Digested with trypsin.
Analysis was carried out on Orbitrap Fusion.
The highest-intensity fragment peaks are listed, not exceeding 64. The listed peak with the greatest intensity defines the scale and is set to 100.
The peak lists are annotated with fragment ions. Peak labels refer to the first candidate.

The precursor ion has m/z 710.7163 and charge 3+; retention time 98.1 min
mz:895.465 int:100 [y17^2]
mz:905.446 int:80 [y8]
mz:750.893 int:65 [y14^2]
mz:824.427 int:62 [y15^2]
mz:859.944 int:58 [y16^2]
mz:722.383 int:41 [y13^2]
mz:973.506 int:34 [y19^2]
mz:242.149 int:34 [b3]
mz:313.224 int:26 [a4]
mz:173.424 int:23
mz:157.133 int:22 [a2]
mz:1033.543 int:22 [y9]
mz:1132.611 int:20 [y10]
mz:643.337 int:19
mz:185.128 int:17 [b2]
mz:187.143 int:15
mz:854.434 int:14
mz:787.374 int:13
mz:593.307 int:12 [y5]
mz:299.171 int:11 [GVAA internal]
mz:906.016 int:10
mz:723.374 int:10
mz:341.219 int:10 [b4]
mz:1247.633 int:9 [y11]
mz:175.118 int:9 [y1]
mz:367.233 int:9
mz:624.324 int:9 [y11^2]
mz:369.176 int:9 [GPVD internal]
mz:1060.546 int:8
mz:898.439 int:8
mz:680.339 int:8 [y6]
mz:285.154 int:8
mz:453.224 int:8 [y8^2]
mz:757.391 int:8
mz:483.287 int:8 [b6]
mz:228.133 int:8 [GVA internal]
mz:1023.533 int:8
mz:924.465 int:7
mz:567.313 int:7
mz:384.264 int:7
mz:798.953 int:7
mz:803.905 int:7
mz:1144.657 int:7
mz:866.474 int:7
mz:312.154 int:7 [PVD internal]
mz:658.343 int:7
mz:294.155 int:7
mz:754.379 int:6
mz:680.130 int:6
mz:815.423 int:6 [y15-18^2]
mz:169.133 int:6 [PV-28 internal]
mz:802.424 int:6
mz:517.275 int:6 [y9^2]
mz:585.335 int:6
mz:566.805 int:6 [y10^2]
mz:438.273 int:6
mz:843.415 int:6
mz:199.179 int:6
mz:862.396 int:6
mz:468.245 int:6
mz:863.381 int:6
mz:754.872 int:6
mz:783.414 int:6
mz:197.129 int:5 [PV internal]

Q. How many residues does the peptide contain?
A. 21 amino acid residues.

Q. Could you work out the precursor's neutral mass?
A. 2129.127 Da; that is (m/z − 1.00728) times 3.

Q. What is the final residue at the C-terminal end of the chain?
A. R (arginine).

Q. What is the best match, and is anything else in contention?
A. ALGVAAFGPVDVKPQSPTYGR
Estimated confidence: secure, 99%

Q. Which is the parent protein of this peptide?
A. fructokinase (CLOSTASPAR_02799, C0D0L3, [Clostridium] asparagiforme), residues 53 to 73.

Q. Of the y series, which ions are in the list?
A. y1, y5, y6, y8, y9, y10, y11, y13, y14, y15, y16, y17 and y19.

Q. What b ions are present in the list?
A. b2, b3, b4 and b6.